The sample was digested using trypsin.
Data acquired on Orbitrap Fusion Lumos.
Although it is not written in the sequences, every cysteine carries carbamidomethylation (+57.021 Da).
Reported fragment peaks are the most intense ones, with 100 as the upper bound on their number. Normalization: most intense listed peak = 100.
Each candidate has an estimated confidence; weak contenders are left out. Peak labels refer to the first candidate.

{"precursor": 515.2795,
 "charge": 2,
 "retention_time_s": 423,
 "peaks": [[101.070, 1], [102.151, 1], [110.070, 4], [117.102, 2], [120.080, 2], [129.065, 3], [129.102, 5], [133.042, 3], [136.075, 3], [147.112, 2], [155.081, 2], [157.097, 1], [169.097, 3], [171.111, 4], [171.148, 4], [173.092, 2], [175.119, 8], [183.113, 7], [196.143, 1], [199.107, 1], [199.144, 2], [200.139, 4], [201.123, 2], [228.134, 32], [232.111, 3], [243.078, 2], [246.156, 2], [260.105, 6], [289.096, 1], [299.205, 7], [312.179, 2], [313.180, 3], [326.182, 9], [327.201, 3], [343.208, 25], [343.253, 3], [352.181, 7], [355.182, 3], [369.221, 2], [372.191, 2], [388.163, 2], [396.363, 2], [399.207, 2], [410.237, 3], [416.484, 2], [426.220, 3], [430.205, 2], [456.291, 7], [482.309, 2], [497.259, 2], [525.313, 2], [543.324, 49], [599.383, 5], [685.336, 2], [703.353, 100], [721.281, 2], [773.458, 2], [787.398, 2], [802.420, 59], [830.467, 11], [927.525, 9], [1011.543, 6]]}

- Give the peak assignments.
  {"175.119": "y1 +R", "246.156": "y2 +A", "343.208": "y3 +P", "456.291": "y4 +L", "543.324": "y5 +S", "703.353": "y6 +C", "352.181": "y6^2+", "802.420": "y7 +V", "129.065": "b2 +AG", "228.134": "b3 +V", "327.201": "b4 +V", "326.182": "y3-NH3", "525.313": "y5-H2O", "101.070": "a2", "200.139": "a3", "299.205": "a4", "129.102": "internal GV-CO", "157.097": "internal GV", "169.097": "internal PA", "171.148": "internal VV-CO", "183.113": "internal SL-H2O", "199.144": "internal VV", "201.123": "internal SL", "232.111": "internal VC-CO", "260.105": "internal VC", "133.042": "imm(C(cam))"}

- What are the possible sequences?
  1) AGVVCSLPAR | very strong